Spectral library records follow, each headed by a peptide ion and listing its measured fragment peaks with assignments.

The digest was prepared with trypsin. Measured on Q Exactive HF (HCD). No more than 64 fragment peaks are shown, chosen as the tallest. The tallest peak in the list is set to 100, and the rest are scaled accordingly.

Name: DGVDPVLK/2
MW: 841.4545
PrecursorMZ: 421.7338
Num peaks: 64
120.081 16
127.050 5
129.102 100 y1-H2O
130.086 9 y1-NH3
136.076 12
143.118 16
144.102 33
145.061 14 a2
147.113 9 y1
171.113 12
173.056 12 b2
173.129 12
175.119 21
178.086 3
183.113 5
187.144 4
197.129 6
199.181 5
201.124 17
212.140 12
214.962 3
215.104 4
215.139 17
226.119 29
227.101 5
227.176 4
229.118 16
230.149 8
244.129 7 a3
254.114 3 b3-H2O
254.150 6
255.145 10
272.126 6 b3
272.172 7
274.187 4
288.202 5
325.224 5
328.185 6
328.224 4
334.078 6
341.146 5
342.202 7
343.236 8
363.219 5
369.139 7 b4-H2O
376.124 42
387.149 10 b4
402.983 3
443.250 6
455.213 4
456.318 6 y4
472.291 32
500.234 6
553.335 10 y5-H2O
554.330 4
571.350 27 y5
628.385 4
670.413 4 y6
672.404 30
682.388 4
725.434 5
727.436 5 y7
742.408 3
743.442 12
Probability correct: 0.99

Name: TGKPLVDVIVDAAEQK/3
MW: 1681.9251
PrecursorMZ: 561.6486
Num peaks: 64
120.081 65
129.102 100 y1-H2O
130.086 35 y1-NH3
133.086 25
136.076 76
143.118 13
144.102 14
147.113 37 y1
159.091 32
173.129 18
175.119 66
178.086 21
183.113 13
183.150 18
185.165 24
187.144 27
188.092 14
194.081 35
197.129 13
199.180 77
201.123 32
211.144 18
215.139 16
218.066 61
227.175 66
228.134 16
230.150 13
246.155 21
249.159 16 b5(2+)
254.004 17
258.144 19 y2-NH3
262.056 62
275.174 16 y2
288.202 20
294.147 13
320.061 49
359.241 14
375.139 70
380.144 33
434.236 17
476.067 19
487.301 30
488.298 12
546.288 27 y5
594.281 14
607.162 24
620.314 32
661.316 57 y6
694.352 16
703.407 24
711.404 56 b7
717.404 15
722.373 31
760.383 62 y7
782.440 28 y15-H2O(2+)
783.371 35
789.390 14
810.472 57 b8
811.458 29
873.467 15 y8
895.527 32
896.466 36
920.419 13
923.552 14 b9
Probability correct: 0.99